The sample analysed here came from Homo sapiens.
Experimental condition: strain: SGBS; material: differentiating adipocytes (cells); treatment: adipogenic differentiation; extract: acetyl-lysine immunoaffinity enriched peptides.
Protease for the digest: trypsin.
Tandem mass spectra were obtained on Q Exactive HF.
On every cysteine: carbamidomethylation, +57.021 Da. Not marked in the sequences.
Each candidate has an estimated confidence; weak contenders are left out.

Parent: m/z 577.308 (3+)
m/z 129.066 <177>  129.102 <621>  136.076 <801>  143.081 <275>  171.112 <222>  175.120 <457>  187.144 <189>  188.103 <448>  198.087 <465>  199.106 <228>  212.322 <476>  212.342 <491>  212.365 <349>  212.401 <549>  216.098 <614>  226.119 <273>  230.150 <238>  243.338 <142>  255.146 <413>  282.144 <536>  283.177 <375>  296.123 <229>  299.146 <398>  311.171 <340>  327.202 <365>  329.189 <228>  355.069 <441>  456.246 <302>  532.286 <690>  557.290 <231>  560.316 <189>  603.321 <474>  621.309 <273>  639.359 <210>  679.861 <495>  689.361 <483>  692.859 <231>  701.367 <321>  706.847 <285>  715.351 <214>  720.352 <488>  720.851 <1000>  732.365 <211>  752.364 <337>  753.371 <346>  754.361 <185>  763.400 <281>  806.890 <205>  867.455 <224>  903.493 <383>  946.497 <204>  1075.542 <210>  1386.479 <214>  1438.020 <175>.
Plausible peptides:
#1 NTLPTKETIEQEK[Carbamyl]R (prob. 0.80)
Precursor neutral mass: 1728.902 Da
Fragment annotation:
216.098 → b_2
603.321 → y_4
198.087 → b_2-H2O
175.120 → y_1
188.103 → a_2
327.202 → PTK internal
311.171 → b_3-H2O
701.367 → y_11++
456.246 → PTKE internal
557.290 → PTKET internal
692.859 → b_12++
329.189 → y_2-NH3
867.455 → b_8-H2O
732.365 → y_5
1075.542 → y_8
946.497 → y_7